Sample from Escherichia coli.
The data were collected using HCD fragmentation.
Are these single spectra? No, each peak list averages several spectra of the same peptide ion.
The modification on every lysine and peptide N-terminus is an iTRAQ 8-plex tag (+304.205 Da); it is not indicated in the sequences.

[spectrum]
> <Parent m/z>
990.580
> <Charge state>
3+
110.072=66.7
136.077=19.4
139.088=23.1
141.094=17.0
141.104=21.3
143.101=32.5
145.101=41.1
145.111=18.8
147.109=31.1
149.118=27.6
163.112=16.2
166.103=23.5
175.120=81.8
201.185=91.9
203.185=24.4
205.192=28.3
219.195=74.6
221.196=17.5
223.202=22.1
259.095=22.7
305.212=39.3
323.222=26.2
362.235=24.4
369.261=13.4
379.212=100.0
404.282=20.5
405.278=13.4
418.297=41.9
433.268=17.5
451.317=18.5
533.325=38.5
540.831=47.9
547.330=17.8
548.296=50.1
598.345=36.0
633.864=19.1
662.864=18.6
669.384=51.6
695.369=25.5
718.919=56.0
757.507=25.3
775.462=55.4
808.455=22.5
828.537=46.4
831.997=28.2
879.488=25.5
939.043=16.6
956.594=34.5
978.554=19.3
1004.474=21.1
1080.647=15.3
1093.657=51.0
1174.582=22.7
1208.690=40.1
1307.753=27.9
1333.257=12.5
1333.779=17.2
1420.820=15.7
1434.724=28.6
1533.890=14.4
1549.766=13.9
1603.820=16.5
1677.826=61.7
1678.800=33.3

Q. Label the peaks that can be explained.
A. 175.120 is y(1) | 757.507 is y(7) | 828.537 is y(8) | 956.594 is y(9) | 1093.657 is y(10) | 547.330 is y(10)^2 | 1208.690 is y(11) | 1307.753 is y(12) | 1420.820 is y(13) | 1533.890 is y(14) | 418.297 is b(1) | 533.325 is b(2) | 1080.647 is b(4) | 540.831 is b(4)^2 | 598.345 is b(5)^2 | 633.864 is b(6)^2 | 669.384 is b(7)^2 | 718.919 is b(8)^2 | 775.462 is b(9)^2 | 831.997 is b(10)^2 | 939.043 is b(12)^2 | 369.261 is y(3)-18 | 110.072 is immonium H | 305.212 is whole tag

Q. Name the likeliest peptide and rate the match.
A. LDKN(deam)DAAVLLVDHQAGLLSLVR
Estimated probability: 99%

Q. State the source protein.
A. Probable hydrolase YcaC (ycaC, P21367), residues 8 to 29.

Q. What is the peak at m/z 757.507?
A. Peak m/z 757.507 -> y(7): the last 7 residues (GLLSLVR), charge 1+.

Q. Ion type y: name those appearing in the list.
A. y1, y7, y8, y9, y10, y11, y12, y13 and y14.

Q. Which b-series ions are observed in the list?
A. b1, b2, b4, b5, b6, b7, b8, b9, b10 and b12.